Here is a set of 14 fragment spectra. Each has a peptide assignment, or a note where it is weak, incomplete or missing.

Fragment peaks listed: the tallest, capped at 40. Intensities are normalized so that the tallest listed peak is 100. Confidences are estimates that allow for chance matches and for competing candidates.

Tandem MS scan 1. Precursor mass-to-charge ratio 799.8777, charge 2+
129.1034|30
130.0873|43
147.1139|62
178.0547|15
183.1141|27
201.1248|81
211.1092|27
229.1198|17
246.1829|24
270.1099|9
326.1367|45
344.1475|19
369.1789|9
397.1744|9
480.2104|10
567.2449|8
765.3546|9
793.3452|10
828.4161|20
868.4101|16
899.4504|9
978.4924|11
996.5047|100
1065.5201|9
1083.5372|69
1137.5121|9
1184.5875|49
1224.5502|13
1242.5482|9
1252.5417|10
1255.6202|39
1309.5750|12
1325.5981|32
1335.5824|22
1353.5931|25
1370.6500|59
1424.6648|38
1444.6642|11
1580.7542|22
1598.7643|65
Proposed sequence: unknown

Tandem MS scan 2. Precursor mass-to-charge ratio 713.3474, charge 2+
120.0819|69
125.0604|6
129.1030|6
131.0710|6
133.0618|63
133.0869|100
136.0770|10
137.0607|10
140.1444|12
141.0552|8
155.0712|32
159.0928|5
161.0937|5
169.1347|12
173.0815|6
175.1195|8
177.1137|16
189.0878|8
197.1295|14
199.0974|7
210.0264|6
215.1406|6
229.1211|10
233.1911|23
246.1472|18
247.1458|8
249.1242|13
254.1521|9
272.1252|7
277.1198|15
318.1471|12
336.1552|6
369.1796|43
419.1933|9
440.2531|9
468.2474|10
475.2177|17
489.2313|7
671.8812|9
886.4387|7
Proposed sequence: TSFTPVGDVFELN
Certainty: 0.70
Close rivals: n/a
What each peak is: 120.0819 Imm-F, 133.0618 y1, 161.0937 a2, 189.0878 b2, 229.1211 y2-NH3, 246.1472 y2, 254.1521 int PVG, 272.1252 int VGD, 318.1471 b3-H2O, 336.1552 b3, 369.1796 int PVGD, 419.1933 b4-H2O, 468.2474 int PVGDV, 886.4387 b9-H2O

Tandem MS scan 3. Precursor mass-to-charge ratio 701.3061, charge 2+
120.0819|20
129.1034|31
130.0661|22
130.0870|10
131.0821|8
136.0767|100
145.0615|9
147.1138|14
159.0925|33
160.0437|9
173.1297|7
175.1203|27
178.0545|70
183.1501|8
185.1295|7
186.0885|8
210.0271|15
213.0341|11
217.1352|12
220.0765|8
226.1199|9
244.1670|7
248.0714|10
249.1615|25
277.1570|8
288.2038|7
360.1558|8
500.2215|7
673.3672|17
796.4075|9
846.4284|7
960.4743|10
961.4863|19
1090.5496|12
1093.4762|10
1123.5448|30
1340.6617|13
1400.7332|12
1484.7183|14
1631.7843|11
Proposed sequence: SC(cam)PFDGM(ox)ITETK
Certainty: 0.30
Close rivals: n/a
What each peak is: 120.0819 Imm-F, 129.1034 y1-H2O, 130.0870 y1-NH3, 147.1138 y1, 220.0765 a2, 248.0714 b2

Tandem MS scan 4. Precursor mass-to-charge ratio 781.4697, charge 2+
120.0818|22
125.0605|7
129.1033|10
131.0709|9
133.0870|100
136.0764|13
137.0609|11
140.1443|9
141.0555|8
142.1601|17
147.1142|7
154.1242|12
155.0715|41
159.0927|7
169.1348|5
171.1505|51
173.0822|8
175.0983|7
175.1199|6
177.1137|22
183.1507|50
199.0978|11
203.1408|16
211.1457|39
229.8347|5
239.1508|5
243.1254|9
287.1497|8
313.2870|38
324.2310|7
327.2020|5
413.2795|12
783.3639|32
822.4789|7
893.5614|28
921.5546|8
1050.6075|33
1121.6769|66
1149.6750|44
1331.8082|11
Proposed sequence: IDLRPVLGEGVPILA
Certainty: 0.50
Close rivals: n/a
What each peak is: 203.1408 y2, 413.2795 y4, 1050.6075 b10, 1149.6750 b11

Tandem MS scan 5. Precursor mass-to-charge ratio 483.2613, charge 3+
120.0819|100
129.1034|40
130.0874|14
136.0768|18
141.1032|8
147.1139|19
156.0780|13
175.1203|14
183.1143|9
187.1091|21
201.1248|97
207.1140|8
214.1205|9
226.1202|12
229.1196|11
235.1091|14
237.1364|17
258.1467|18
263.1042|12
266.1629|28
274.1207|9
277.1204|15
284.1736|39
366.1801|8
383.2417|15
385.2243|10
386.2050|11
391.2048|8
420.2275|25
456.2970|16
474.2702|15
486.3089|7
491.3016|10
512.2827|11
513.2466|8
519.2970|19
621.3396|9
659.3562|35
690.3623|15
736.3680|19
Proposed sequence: KGSFVNGVFEVHK
Certainty: 0.99
Close rivals: n/a
Modifications: none
Precursor mass error: +0.1 ppm
Bond coverage: 8 of 12
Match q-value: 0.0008
What each peak is: 120.0819 Imm-F, 129.1034 y1-H2O, 130.0874 y1-NH3, 147.1139 y1, 266.1629 y2-H2O, 284.1736 y2, 366.1801 int EVH, 383.2417 y3, 420.2275 b4, 491.3016 a5, 512.2827 y4, 513.2466 int FEVH, 519.2970 b5, 659.3562 y5, 690.3623 b7

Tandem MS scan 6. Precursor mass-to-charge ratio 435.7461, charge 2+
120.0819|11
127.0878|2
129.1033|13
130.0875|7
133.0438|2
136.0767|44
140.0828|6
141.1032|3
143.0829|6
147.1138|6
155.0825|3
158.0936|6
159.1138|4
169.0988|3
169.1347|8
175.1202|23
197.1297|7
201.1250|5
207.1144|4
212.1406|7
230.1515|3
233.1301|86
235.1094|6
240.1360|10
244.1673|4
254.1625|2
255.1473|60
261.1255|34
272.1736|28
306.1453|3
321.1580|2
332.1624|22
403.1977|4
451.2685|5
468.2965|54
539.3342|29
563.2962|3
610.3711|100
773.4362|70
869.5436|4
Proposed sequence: PYAAPVPR
Certainty: 0.99
Close rivals: n/a
Modifications: none
Precursor mass error: +2.0 ppm
Bond coverage: 6 of 7
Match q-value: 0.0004
What each peak is: 136.0767 Imm-Y, 141.1032 int AP-CO, 143.0829 int AA, 158.0936 y1-NH3, 169.0988 int AP, 169.1347 int PV-CO, 175.1202 y1, 197.1297 int PV, 207.1144 int YA-CO, 233.1301 a2, 235.1094 int YA, 240.1360 int AAP, 254.1625 y2-H2O, 255.1473 y2-NH3, 261.1255 b2, 272.1736 y2, 306.1453 int YAA, 332.1624 b3, 403.1977 b4, 451.2685 y4-NH3, 468.2965 y4, 539.3342 y5, 610.3711 y6, 773.4362 y7

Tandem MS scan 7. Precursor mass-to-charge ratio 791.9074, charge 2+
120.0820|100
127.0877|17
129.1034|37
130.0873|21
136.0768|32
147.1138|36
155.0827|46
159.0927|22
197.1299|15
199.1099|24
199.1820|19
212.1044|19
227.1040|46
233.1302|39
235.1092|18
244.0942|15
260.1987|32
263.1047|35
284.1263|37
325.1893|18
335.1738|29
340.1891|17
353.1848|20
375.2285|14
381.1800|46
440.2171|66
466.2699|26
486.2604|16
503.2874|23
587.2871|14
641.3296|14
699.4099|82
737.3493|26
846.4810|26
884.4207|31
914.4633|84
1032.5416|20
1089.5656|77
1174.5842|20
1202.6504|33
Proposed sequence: PGPELGGEFPVQDLK
Certainty: 0.99
Close rivals: n/a
Modifications: none
Precursor mass error: -2.3 ppm
Bond coverage: 10 of 14
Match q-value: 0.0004
What each peak is: 120.0820 Imm-F, 127.0877 a2, 129.1034 y1-H2O, 130.0873 y1-NH3, 147.1138 y1, 155.0827 b2, 197.1299 int PV, 199.1099 int PE-CO, 227.1040 int PE, 244.0942 int QD, 260.1987 y2, 284.1263 int GPE, 325.1893 int PVQ, 340.1891 int PEL, 353.1848 a4, 375.2285 y3, 381.1800 b4, 440.2171 int PVQD, 486.2604 y4-NH3, 503.2874 y4, 699.4099 y6, 737.3493 b8, 846.4810 y7, 884.4207 b9, 1032.5416 y9, 1089.5656 y10, 1202.6504 y11

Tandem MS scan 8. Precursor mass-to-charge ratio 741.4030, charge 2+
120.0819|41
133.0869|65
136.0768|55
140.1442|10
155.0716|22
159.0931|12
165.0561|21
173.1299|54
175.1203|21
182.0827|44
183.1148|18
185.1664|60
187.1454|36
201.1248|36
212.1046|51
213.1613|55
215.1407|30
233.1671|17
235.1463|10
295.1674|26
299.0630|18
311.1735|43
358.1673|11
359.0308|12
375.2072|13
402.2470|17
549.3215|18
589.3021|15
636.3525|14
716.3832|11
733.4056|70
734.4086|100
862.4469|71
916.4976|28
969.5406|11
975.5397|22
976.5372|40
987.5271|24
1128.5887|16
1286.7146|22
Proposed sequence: IVLGGFSQGGALSLY
Certainty: 0.90
Close rivals: n/a
Modifications: none
Precursor mass error: -0.8 ppm
Bond coverage: 5 of 14
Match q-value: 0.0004
What each peak is: 120.0819 Imm-F, 136.0768 Imm-Y, 182.0827 y1, 185.1664 a2, 213.1613 b2, 295.1674 y2, 375.2072 int LGGF, 916.4976 b10, 987.5271 b11

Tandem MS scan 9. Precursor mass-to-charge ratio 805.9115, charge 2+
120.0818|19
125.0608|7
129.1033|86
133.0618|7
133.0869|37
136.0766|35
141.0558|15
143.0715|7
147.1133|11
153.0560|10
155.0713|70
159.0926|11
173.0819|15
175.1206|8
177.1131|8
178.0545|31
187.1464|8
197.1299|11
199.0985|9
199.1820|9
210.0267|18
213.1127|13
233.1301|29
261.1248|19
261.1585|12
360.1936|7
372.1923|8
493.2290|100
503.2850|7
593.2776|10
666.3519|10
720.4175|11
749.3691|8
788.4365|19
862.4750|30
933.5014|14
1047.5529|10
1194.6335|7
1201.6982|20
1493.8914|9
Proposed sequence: (cam)-VPYFNAPVYLENK
Certainty: 0.45
Close rivals: n/a
What each peak is: 120.0818 Imm-F, 129.1033 a1, 136.0766 Imm-Y, 147.1133 y1, 261.1585 y2, 360.1936 int PVY, 372.1923 y3-H2O, 503.2850 y4, 593.2776 int PYFNA, 666.3519 y5, 749.3691 b6, 862.4750 y7, 933.5014 y8, 1047.5529 y9, 1194.6335 y10

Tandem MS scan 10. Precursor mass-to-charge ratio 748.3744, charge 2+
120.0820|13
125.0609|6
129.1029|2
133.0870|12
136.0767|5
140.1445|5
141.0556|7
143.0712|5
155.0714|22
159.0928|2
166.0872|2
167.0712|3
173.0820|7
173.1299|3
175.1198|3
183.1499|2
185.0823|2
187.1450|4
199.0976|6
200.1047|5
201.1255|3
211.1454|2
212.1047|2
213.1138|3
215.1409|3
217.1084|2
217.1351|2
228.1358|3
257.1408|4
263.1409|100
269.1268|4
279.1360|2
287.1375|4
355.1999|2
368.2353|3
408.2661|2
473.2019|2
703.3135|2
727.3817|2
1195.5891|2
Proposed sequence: AQSLTTGQEGFIPF
Certainty: 0.30
Close rivals: n/a
What each peak is: 120.0820 Imm-F, 166.0872 y1, 173.1299 int SL-CO, 183.1499 int IP-CO, 187.1450 int LT-CO, 200.1047 b2, 201.1255 int SL, 211.1454 int IP, 215.1409 int LT, 263.1409 y2, 269.1268 b3-H2O, 287.1375 b3

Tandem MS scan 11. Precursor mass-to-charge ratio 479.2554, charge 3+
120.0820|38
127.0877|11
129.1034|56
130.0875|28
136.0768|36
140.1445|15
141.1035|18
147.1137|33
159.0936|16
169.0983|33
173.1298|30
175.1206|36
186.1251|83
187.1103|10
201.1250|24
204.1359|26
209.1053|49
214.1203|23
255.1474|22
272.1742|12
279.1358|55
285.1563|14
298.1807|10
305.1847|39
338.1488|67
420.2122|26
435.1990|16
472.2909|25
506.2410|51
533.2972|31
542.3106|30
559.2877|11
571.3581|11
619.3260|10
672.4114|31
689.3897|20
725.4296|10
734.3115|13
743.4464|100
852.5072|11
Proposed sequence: AHEPAIQGVLDTGK
Certainty: 0.99
Close rivals: n/a
Modifications: none
Precursor mass error: -1.6 ppm
Bond coverage: 11 of 13
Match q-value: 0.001
What each peak is: 129.1034 y1-H2O, 130.0875 y1-NH3, 147.1137 y1, 186.1251 y2-H2O, 187.1103 y2-NH3, 204.1359 y2, 209.1053 b2, 285.1563 int QGV, 305.1847 y3, 338.1488 b3, 420.2122 y4, 435.1990 b4, 506.2410 b5, 533.2972 y5, 619.3260 b6, 689.3897 y7

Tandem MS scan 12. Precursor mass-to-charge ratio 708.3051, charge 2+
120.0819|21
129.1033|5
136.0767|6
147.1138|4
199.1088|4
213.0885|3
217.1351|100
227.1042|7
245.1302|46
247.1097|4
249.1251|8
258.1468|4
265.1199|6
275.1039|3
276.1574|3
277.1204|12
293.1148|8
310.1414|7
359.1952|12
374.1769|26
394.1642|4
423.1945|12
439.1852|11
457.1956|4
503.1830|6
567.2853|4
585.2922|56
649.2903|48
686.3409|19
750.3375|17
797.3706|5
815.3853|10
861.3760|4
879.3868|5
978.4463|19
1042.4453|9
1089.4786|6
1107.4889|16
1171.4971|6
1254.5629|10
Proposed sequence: PFEYETPEM(ox)EK
Certainty: 0.99
Close rivals: n/a
Modifications: oxidation on M9
Precursor mass error: -0.4 ppm
Bond coverage: 8 of 10
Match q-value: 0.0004
What each peak is: 120.0819 Imm-F, 129.1033 y1-H2O, 136.0767 Imm-Y, 147.1138 y1, 199.1088 int TP, 217.1351 a2, 227.1042 int PE, 245.1302 b2, 249.1251 int FE-CO, 258.1468 y2-H2O, 265.1199 int EY-CO, 275.1039 int EY-H2O, 276.1574 y2, 277.1204 int FE, 293.1148 int EY, 359.1952 y3-CH4SO, 374.1769 b3, 394.1642 int YET, 423.1945 y3, 457.1956 int ETPE, 503.1830 int PEM(ox)E, 585.2922 y5-CH4SO, 649.2903 y5, 686.3409 y6-CH4SO, 750.3375 y6, 815.3853 y7-CH4SO, 861.3760 y7-H2O, 879.3868 y7, 978.4463 y8-CH4SO, 1042.4453 y8, 1107.4889 y9-CH4SO, 1171.4971 y9, 1254.5629 y10-CH4SO

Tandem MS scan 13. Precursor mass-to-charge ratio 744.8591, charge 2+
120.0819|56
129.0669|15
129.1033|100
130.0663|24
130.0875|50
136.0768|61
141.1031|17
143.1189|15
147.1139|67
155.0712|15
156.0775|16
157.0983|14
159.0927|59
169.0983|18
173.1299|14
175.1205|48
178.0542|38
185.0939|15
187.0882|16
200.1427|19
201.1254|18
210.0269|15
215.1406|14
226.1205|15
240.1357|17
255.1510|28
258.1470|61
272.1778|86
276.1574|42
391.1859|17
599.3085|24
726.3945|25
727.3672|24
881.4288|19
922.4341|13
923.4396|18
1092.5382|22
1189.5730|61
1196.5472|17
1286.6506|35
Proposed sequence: WIGNHTEFLDEK
Certainty: 0.75
Close rivals: n/a
What each peak is: 120.0819 Imm-F, 129.1033 y1-H2O, 130.0875 y1-NH3, 147.1139 y1, 159.0927 Imm-W, 258.1470 y2-H2O, 272.1778 a2, 276.1574 y2, 391.1859 y3, 881.4288 y7, 1196.5472 b10-NH3

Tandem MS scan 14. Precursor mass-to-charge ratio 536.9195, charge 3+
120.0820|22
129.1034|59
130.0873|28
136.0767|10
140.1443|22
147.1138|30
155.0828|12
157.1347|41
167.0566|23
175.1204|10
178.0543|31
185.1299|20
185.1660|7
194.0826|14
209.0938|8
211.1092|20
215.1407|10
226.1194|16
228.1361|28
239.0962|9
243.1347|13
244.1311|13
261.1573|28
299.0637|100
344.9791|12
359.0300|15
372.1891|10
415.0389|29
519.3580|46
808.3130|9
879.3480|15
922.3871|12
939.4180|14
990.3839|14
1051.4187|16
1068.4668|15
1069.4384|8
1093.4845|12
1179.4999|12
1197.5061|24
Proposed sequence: VQALEEANNDLENK with a sodium ion in place of a proton (+21.982 Da); the site is not settled
Certainty: 0.40
Close rivals: n/a
What each peak is: 129.1034 y1-H2O, 130.0873 y1-NH3, 147.1138 y1, 211.1092 b2-NH3, 228.1361 b2, 244.1311 y2-NH3, 261.1573 y2, 922.3871 y8-NH3, 939.4180 y8, 1068.4668 y9, 1179.4999 y10-H2O, 1197.5061 y10

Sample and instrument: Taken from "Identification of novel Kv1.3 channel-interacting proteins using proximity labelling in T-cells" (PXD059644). Derived from Homo sapiens. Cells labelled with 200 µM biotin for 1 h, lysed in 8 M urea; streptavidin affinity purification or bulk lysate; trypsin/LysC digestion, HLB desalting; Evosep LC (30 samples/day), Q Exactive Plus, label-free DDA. Protein digestion was performed with trypsin. These are deconvoluted peaks, so an ion of higher charge, the precursor included, can appear at its 1+ m/z.